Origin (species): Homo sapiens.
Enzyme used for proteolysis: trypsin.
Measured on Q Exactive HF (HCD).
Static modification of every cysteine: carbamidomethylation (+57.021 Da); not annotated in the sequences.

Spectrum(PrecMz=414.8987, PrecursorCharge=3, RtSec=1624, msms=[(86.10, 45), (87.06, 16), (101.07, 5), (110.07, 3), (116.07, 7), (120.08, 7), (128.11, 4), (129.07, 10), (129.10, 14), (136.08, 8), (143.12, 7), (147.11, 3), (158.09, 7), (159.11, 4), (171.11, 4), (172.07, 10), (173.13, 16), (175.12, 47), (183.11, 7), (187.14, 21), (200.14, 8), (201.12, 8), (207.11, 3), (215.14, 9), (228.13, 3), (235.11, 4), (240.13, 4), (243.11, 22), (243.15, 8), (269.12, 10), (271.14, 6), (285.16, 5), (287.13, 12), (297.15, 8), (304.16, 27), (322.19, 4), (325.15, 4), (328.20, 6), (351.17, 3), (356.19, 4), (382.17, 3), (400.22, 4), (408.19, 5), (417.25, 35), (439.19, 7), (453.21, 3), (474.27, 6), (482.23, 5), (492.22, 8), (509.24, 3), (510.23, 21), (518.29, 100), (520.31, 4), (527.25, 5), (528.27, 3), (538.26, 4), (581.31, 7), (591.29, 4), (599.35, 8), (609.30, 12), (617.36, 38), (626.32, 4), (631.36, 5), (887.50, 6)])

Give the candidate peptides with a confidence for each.
1. AGNLGGGVVTIER	very high

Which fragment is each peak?
imm(L/I): 86.10
imm(N): 87.06
a2: 101.07
b2: 129.07
int(LG-CO): 143.12
y1-NH3: 158.09
int(LG): 171.11
int(GN): 172.07
int(VT-CO): 173.13
y1: 175.12
int(VT-H2O): 183.11
int(TI-CO): 187.14
int(NL-CO): 200.14
int(VT): 201.12
int(TI): 215.14
int(NL): 228.13
b3: 243.11
int(GGGV): 271.14
int(GNL): 285.16
y2-NH3: 287.13
y2: 304.16
a4: 328.20
b4: 356.19
y3-NH3: 400.22
y3: 417.25
b6-NH3: 453.21
b7-H2O: 509.24
b7-NH3: 510.23
y4: 518.29
b7: 527.25
y5-H2O: 599.35
b8-NH3: 609.30
y5: 617.36
b8: 626.32
y9: 887.50

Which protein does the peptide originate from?
Large ribosomal subunit protein eL22 (RPL22, P35268), residues 53 to 65.

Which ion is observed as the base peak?
m/z 518.29 is labelled y4, which refers to the last 4 residues (TIER), charge 1+.

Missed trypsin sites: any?
No, none.